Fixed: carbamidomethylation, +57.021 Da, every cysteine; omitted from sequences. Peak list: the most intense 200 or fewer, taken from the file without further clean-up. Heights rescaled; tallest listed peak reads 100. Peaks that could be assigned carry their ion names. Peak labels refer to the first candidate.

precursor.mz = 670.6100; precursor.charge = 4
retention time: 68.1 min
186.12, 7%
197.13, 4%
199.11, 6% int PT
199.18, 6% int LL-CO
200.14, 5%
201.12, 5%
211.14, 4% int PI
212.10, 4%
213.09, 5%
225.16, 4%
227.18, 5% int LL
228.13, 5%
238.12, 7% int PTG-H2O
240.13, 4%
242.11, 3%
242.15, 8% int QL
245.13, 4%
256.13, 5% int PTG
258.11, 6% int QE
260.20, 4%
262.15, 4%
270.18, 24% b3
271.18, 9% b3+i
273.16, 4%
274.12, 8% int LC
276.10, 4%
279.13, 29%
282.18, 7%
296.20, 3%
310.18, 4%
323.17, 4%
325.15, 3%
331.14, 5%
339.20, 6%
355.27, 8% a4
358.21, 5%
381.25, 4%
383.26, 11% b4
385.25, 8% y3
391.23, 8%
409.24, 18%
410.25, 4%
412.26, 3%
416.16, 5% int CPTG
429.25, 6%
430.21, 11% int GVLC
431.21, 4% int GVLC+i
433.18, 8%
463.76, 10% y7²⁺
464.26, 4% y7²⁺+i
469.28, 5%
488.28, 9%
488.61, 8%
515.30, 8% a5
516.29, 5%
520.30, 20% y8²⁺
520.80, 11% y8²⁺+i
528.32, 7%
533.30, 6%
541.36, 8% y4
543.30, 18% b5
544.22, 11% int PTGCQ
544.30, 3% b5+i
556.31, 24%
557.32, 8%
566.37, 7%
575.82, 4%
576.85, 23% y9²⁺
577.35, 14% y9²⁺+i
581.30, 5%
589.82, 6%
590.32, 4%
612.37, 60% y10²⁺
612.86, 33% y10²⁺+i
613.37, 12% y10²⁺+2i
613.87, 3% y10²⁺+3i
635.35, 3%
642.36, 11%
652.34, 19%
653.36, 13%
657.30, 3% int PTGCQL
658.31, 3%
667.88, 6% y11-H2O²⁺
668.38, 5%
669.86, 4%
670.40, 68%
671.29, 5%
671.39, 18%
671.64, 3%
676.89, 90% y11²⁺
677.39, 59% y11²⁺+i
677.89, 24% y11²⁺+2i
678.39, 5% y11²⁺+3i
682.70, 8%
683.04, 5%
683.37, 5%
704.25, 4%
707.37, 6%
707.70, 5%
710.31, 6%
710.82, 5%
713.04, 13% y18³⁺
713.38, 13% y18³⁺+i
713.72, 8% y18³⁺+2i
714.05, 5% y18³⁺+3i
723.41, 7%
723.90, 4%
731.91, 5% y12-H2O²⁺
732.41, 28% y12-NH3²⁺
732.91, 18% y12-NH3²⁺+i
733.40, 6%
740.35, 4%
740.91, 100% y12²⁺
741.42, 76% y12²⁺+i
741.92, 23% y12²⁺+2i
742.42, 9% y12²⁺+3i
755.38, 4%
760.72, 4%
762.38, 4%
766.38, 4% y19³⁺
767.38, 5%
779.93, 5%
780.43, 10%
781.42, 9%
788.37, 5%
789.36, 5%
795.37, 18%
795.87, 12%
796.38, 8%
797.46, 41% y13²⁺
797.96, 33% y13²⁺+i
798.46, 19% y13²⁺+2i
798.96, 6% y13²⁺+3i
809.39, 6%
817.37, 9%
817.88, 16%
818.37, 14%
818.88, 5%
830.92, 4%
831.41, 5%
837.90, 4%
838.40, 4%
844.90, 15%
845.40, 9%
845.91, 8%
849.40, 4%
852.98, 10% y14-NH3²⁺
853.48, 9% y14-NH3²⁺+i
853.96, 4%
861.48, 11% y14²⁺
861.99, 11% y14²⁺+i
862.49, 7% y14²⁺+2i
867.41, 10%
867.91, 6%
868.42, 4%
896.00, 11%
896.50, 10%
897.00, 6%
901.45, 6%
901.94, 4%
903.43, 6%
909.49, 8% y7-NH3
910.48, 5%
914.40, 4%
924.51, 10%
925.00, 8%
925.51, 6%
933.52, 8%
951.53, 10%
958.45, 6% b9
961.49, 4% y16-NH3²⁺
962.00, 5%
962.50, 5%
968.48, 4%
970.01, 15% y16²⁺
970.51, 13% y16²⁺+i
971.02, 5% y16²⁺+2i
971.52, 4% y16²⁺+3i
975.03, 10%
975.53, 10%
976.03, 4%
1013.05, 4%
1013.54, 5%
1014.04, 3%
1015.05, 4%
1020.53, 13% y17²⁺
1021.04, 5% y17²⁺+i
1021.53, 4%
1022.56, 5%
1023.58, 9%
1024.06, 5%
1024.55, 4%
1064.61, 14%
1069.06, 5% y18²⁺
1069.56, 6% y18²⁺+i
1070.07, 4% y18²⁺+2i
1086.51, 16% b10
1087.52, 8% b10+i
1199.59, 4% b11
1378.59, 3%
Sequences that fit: {"LGVLCPTGCQLQEALLQQERPIR": 0.99}
Mass error: +4.2 ppm; Protein: Fibrinogen beta chain (FGB, P02675); Observed mass: 2678.411 Da

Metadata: Taxon: Homo sapiens. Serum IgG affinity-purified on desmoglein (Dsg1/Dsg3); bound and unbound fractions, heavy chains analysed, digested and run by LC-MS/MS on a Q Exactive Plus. Recorded for this sample: material: serum antibodies; extract: desmoglein affinity-purified (bound) fraction; method: LC-MS/MS, Q Exactive Plus. Fragmentation type: HCD.